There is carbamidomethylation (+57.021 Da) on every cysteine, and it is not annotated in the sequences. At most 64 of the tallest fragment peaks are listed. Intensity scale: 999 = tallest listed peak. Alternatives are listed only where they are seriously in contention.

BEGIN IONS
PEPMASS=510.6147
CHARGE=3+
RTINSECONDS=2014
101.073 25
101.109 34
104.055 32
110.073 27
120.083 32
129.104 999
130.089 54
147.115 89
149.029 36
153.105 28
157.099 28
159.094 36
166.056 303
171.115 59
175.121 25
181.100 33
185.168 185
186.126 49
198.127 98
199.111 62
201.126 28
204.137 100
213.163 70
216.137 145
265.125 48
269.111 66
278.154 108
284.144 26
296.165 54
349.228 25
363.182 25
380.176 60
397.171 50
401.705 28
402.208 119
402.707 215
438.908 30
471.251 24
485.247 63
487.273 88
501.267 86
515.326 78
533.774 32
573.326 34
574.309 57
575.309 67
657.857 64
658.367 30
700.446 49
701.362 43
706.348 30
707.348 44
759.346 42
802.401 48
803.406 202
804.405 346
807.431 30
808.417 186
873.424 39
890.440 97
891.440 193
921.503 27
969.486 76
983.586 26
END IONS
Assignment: KSPM[+15.9949]SPWGKPTLGK
P(correct): 0.90
Monoisotopic mass: 1528.8072 Da | Precursor error: +9.8 ppm | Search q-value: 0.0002 | Source protein: Large ribosomal subunit protein uL2 (rplB, A0A1D2JV97) | Neutral mass: 1528.822 Da | Order taken from the database: K1-S2, M4-S5, P6-W7, G8-K9, P10-L12
Peak labels: 129.104 [y1-H2O], 216.137 [b2], 204.137 [y2], 198.127 [b2-H2O], 147.115 [y1], 515.326 [y5], 657.857 [y12^2], 199.111 [b2-NH3], 296.165 [b3-NH3], 130.089 [y1-NH3], 186.126 [y2-H2O], 700.446 [y7], 159.094 [immonium W], 101.109 [a1], 104.055 [immonium M], 438.908 [y12^3], 201.126 [y4-NH3^2], 157.099 [b3^2], 983.586 [y9]

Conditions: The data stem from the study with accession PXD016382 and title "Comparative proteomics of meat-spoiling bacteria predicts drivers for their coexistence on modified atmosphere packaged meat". The sample: material: bacterial cells; medium: meat simulation medium; time: exponential growth phase. Digested with trypsin. Fragmentation was carried out by HCD, with Q Exactive HF-X as the instrument.